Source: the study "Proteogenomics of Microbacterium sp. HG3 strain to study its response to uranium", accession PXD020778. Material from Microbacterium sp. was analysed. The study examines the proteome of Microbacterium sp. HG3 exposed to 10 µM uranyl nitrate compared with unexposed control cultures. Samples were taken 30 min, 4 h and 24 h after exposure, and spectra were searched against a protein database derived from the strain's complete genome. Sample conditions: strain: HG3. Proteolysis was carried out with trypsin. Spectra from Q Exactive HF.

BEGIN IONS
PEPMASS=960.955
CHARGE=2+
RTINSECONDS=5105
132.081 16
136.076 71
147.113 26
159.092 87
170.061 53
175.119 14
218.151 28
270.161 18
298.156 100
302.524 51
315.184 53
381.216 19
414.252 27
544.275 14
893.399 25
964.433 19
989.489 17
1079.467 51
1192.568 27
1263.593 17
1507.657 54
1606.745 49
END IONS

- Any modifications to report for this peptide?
  No reportable modification.

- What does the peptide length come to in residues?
  Residues: 16.

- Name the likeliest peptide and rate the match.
  WKVDEALDAAYDYYAK
How sure: confident
Runners-up: none

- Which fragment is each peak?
  y1 147.113
y2 218.151
y3 381.216
y4 544.275
y7 893.399
y8 964.433
y9 1079.467
y10 1192.568
y11 1263.593
y13 1507.657
y14 1606.745
b2 315.184
b3 414.252
b2-NH3 298.156
Imm-Y 136.076
Imm-W 159.092

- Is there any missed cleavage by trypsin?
  Missed sites: 1, after K2.

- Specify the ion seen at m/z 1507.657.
  The ion y13 accounts for m/z 1507.657: the last 13 residues (DEALDAAYDYYAK), charge 1+.

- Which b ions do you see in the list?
  b2 and b3.

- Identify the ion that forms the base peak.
  The identity of the m/z 298.156 peak is b2-NH3: the first 2 residues (WK), charge 1+ after loss of ammonia.